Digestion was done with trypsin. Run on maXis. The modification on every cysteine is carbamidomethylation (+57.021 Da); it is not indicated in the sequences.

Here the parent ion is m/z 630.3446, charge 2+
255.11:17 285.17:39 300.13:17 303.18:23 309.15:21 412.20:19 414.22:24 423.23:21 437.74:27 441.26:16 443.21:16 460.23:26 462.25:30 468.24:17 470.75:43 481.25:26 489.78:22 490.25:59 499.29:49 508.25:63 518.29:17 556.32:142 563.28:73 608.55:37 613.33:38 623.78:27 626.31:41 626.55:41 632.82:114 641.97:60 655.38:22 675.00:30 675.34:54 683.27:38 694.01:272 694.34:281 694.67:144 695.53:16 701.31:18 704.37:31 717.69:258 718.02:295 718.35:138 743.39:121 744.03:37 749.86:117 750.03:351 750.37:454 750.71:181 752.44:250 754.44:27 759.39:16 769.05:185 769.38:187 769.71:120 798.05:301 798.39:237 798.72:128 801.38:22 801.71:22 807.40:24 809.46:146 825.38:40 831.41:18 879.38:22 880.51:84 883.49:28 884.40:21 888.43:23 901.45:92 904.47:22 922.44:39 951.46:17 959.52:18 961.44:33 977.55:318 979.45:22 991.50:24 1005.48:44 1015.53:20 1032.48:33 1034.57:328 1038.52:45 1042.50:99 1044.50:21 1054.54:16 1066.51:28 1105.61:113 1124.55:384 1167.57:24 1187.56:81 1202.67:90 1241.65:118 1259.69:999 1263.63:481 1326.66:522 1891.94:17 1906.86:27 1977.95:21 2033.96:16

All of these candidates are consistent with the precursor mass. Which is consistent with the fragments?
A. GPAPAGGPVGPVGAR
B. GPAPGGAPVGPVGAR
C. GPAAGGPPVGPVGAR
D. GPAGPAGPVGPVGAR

Final answer: D, GPAGPAGPVGPVGAR.

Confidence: confident
Explained peaks:
precursor	1259.69
y(12)	1034.57
y(11)	977.55
y(8)	752.44
y(9)	809.46
y(6)	556.32
b(10)-18	743.39
y(13)	1105.61
y(14)	1202.67
y(10)	880.51
b(7)	508.25
y(5)	499.29
y(3)-18	285.17
b(9)	704.37
y(3)	303.18
y(7)	655.38